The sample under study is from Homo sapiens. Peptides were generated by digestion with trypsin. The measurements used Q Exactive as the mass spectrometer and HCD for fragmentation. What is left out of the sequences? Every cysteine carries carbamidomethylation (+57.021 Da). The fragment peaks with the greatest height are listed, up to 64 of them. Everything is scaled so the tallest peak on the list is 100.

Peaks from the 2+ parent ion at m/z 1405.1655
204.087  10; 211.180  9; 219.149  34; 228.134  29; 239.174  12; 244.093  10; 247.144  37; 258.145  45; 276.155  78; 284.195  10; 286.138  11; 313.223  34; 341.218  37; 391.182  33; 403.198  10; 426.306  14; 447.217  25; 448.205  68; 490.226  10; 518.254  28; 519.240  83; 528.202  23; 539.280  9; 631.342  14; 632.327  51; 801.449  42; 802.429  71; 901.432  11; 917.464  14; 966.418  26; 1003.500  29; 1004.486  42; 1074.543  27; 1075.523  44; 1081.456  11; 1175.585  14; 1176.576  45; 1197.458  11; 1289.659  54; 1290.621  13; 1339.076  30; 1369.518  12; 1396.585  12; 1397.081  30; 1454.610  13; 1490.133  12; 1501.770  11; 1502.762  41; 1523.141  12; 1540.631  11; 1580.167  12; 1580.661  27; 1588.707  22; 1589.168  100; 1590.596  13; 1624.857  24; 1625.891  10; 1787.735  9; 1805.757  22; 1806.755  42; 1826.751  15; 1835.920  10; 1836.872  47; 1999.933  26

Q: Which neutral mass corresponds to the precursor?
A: 2808.316 Da, which is the difference m/z − 1.00728 multiplied by 2.

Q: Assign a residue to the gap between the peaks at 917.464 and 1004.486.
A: The gap equals 87.022 and corresponds to serine (S), which has a residue mass of 87.032.

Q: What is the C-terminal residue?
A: Lysine (K)

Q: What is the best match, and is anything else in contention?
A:
* FVSSSSSGAYGGGYGGVLTASDGLLAGN[Deamidated]EK	0.99

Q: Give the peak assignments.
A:
- y2 +EK, 276.155
- y3 +N[Deamidated], 391.182
- y4 +G, 448.205
- y5 +A, 519.240
- y6 +L, 632.327
- y8 +GL, 802.429
- y9 +D, 917.464
- y10 +S, 1004.486
- y11 +A, 1075.523
- y12 +T, 1176.576
- y13 +L, 1289.659
- y16 +GGV, 1502.762
- y20, 1836.872
- y21 +Y, 1999.933
- b2 +FV, 247.144
- y2-H2O, 258.145
- b4-H2O, 403.198
- b5-H2O, 490.226
- a2, 219.149
- int(AGN[Deamidated]), 244.093
- int(GLL), 284.195
- int(DGL), 286.138

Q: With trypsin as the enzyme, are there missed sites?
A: Missed cleavages: none.

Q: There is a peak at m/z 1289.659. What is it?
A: mz=1289.659; ion=y13; description=the last 13 residues (LTASDGLLAGNEK), charge 1+

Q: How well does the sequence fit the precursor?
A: theoretical_mz=1405.1618; error=+2.7 ppm.